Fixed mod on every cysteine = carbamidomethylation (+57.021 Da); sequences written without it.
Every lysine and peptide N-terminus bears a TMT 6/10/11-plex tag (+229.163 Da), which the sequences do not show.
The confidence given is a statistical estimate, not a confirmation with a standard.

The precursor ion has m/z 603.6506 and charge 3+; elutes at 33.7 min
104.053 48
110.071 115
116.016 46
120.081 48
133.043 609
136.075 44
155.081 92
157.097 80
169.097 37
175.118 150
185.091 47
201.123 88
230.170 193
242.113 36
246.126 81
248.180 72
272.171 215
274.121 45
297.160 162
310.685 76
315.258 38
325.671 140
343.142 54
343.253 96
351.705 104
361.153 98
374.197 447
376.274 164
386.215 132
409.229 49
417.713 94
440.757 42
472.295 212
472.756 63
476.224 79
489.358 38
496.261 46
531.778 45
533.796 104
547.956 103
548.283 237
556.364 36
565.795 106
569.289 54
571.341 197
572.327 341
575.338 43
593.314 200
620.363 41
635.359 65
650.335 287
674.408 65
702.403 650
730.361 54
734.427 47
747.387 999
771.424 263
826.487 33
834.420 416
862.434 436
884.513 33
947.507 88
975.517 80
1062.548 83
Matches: {"LEMVCISPGPSHPR": "confident"}
Molecular formula: C75[13C]4H130N21[15N]O22S2 | Error: +1.3 ppm | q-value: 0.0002
Fragment assignments: 104.053 is imm. M, 110.071 is imm. H, 133.043 is imm. C(cam), 155.081 is internal PG, 157.097 is internal SP-CO, 175.118 is y1, 185.091 is internal SP, 201.123 is internal IS, 230.170 is cleaved tag, 242.113 is internal SPG, 246.126 is internal CI-CO, 272.171 is y2, 274.121 is internal CI, 297.160 is y5²⁺, 315.258 is a1, 325.671 is y6²⁺, 343.142 is internal CIS-H2O, 343.253 is b1, 361.153 is internal CIS, 374.197 is y7²⁺, 409.229 is y3, 417.713 is y8²⁺, 472.295 is b2, 476.224 is internal PGPSH, 496.261 is y4, 575.338 is a3, 593.314 is y5, 650.335 is y6, 674.408 is a4, 702.403 is b4, 730.361 is y7-NH3, 747.387 is y7, 834.420 is y8, 862.434 is b5, 947.507 is y9, 975.517 is b6, 1062.548 is b7

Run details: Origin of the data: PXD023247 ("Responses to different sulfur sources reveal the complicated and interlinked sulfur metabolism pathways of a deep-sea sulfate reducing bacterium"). Sample origin: Oceanidesulfovibrio marinus. The sample: run type: fraction series; strain: CS1; material: cells. Enzyme used for proteolysis: trypsin. Instrument: Q Exactive Plus, HCD.